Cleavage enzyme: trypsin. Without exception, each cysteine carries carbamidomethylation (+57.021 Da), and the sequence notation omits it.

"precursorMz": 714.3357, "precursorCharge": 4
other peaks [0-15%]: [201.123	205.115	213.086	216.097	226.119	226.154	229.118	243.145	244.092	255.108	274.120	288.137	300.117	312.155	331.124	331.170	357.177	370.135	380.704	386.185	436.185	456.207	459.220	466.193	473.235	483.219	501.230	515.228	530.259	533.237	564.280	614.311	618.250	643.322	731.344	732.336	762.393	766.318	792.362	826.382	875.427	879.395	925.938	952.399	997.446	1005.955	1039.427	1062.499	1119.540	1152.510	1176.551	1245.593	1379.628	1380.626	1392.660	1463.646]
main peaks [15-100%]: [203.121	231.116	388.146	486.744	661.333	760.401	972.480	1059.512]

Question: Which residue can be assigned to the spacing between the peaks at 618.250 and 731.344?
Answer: Measured gap 113.094 versus residue mass 113.084: a match to leucine or isoleucine (L/I).

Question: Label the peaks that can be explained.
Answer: y3+ = 436.185, y4+ = 564.280, y5+ = 661.333, y5++ = 331.170, y6+ = 760.401, y6++ = 380.704, y7+ = 875.427, y8+ = 972.480, y8++ = 486.744, y9+ = 1059.512, y9++ = 530.259, y10+ = 1245.593, y11+ = 1392.660, y15++ = 925.938, y16++ = 1005.955, y17++ = 1062.499, y19++ = 1176.551, b2+ = 231.116, b3+ = 288.137, b6+ = 618.250, b7+ = 731.344, y5-H2O+ = 643.322, y16-NH3++ = 997.446, a2+ = 203.121, int. DI-CO = 201.123, int. PD = 213.086, int. SQ = 216.097, int. PK = 226.154, int. DI = 229.118, int. NK = 243.145, int. QD = 244.092, int. LC = 274.120, int. SPD = 300.117, int. PDV = 312.155, int. SQD = 331.124, int. QDI = 357.177, int. PKC = 386.185, int. GSQD = 388.146, int. SENK = 459.220, int. PKCE = 515.228

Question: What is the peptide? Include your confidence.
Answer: MVGSQDILCSENKFWSPDVPKCEK
Probability correct: 0.99
Alternative assignments: none found

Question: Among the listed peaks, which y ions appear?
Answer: y3, y4, y5, y6, y7, y8, y9, y10, y11, y15, y16, y17 and y19.

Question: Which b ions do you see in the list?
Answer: b2, b3, b6 and b7.

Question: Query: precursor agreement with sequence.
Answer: Theoretical m/z 714.3357; mass error 0.0 ppm.

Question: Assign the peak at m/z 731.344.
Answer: m/z 731.344 represents b7+, namely the first 7 residues (MVGSQDI), charge 1+.